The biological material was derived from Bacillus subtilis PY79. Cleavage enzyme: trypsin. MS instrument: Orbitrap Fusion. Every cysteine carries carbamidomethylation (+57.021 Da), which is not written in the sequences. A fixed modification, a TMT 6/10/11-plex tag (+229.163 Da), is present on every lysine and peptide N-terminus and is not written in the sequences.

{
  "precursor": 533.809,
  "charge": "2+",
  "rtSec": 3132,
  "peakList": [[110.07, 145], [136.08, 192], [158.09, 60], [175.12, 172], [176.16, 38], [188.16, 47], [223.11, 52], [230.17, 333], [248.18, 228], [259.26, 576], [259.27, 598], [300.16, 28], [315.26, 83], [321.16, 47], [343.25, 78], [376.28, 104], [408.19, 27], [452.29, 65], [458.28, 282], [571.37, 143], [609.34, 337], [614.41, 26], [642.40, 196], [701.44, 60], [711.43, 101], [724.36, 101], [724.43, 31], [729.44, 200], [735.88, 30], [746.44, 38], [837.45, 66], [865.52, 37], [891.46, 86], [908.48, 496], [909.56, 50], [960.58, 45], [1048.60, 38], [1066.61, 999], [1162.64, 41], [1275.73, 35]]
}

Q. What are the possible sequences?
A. LDLASYR
Assignment confidence: 99%
Also possible: none close

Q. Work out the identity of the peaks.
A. 136.08 -> Imm-Y, 158.09 -> y1-NH3, 175.12 -> y1, 230.17 -> whole tag, 300.16 -> internal DLA, 315.26 -> a1, 321.16 -> y2-NH3, 343.25 -> b1, 408.19 -> y3-NH3, 458.28 -> b2, 571.37 -> b3, 609.34 -> y5, 614.41 -> a4, 642.40 -> b4, 701.44 -> a5, 711.43 -> b5-H2O, 724.36 -> y6, 729.44 -> b5, 1066.61 -> precursor

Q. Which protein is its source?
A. ATP synthase subunit alpha (atpA, P37808), residues 384 to 390.

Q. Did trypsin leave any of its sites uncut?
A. It has none.

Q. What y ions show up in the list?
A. y1, y5 and y6.